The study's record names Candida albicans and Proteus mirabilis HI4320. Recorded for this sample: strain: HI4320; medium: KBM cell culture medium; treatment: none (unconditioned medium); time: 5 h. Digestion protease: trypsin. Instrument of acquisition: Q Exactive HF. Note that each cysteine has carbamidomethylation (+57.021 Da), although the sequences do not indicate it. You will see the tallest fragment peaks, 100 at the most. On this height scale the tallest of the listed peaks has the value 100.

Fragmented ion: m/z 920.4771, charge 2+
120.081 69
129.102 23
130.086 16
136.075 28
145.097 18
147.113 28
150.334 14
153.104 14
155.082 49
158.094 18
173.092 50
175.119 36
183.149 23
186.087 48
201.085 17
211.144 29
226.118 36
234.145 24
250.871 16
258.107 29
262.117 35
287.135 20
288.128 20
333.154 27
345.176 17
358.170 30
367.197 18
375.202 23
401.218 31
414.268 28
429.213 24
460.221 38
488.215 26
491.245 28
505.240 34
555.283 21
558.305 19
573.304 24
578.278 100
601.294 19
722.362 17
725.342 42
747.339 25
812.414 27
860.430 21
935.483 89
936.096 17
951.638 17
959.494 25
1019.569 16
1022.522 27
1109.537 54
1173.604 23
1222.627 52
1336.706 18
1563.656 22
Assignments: 120.081 immonium F, 129.102 y1-H2O+, 130.086 y1-NH3+, 145.097 a2+, 147.113 y1+, 155.082 b2-H2O+, 158.094 internal AN-CO, 173.092 b2+, 183.149 internal PL-CO, 186.087 internal AN, 211.144 internal PL, 226.118 b3-H2O+, 234.145 y2+, 258.107 internal QE, 262.117 internal NF, 287.135 internal TAN, 333.154 internal ANF, 345.176 y3-H2O+, 358.170 b4+, 375.202 internal NFL, 488.215 b5-NH3+, 491.245 y4+, 505.240 b5+, 573.304 internal PLFSQ, 578.278 y5+, 601.294 b6-NH3+, 725.342 y6+, 935.483 y8+, 1022.522 y9+, 1109.537 y10+, 1222.627 y11+
Match: ATANFLISSPLFSQESK (very high, 99%)
PTMs: none | Chemical formula: C83H130N20O27 | Calculated mass: 1838.9414 Da | Share of listed intensity explained: 67% | Bond coverage: 12 of 16 | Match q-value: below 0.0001 | Protein: Methylglyoxal synthase (mgsA, B4EVE1) | Protein positions: 121-137 | Species: Proteus mirabilis | Observed mass: 1838.940 Da | Order taken from the database: A1-T2, A3-N4, P10-L11, Q14-E15